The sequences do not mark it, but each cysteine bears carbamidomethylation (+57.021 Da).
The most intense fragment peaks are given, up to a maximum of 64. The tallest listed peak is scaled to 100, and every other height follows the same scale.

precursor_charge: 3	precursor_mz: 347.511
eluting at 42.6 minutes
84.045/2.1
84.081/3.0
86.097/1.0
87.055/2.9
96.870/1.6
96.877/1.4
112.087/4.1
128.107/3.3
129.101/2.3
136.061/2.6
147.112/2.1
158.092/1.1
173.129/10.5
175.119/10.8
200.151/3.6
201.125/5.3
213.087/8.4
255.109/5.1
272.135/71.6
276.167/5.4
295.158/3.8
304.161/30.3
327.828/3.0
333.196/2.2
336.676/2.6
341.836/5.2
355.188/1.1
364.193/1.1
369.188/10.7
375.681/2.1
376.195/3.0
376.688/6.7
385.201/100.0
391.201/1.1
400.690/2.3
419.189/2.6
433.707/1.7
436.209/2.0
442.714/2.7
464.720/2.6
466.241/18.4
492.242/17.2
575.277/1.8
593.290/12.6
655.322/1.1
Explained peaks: 84.05 immonium E-H2O; 112.09 immonium R-NH3; 158.09 y1-NH3; 175.12 y1; 213.09 int DP; 255.11 b2-NH3; 272.14 b2; 304.16 y2; 336.68 y5^2+; 341.84 p-NH3^3+; 369.19 b3; 376.20 y6-H2O^2+; 376.69 y6-NH3^2+; 385.20 y6^2+; 419.19 y3; 433.71 b7^2+; 442.71 y7^2+; 466.24 b4; 655.32 y5-NH3
Sequence: RDPPRDER [probable, 90%]
Modifications: none
Chemical formula: C41H69N17O15
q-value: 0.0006

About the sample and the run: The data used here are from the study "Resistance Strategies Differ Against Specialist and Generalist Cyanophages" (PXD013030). The sample was digested using trypsin. Note that the data were acquired on Q Exactive with HCD fragmentation.